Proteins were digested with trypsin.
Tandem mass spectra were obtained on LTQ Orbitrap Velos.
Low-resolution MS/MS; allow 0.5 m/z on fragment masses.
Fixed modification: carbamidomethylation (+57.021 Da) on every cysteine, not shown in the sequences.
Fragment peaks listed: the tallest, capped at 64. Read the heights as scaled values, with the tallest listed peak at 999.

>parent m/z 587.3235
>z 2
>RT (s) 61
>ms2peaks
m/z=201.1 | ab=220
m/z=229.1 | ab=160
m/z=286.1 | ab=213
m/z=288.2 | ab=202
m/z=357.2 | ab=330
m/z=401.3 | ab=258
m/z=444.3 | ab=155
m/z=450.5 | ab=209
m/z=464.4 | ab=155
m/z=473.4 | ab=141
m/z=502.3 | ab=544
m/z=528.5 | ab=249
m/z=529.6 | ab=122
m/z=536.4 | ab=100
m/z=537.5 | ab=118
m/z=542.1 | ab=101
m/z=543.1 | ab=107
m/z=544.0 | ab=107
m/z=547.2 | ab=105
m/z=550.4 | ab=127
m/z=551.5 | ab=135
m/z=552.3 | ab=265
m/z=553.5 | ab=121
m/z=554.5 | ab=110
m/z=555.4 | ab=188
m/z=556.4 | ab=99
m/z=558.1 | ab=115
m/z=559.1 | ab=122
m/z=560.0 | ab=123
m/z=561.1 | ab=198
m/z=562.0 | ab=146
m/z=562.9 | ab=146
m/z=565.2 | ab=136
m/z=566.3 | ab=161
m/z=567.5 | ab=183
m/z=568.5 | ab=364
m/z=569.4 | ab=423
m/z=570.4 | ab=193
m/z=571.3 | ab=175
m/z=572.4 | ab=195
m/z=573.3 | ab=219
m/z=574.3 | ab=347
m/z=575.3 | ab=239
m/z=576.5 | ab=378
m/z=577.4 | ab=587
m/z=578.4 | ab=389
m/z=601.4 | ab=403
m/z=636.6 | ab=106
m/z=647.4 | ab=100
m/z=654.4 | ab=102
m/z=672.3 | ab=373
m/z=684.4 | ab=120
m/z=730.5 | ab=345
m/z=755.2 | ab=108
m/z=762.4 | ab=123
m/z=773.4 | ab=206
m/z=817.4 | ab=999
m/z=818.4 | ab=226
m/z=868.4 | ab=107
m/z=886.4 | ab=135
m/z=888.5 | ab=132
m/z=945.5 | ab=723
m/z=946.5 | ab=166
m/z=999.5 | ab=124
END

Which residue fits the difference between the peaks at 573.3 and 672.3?
The gap is 99.0, which matches valine (V), residue mass 99.1.

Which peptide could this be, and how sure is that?
DLGASEVTILR - very strong

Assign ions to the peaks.
201.1 a2; 229.1 b2; 286.1 b3; 288.2 y2; 357.2 b4; 401.3 y3; 444.3 b5; 473.4 y9^2; 502.3 y4; 573.3 b6; 601.4 y5; 654.4 b7-H2O; 672.3 b7; 730.5 y6; 773.4 b8; 817.4 y7; 818.4 y7 M+1; 868.4 b9-H2O; 886.4 b9; 888.5 y8; 945.5 y9; 946.5 y9 M+1; 999.5 b10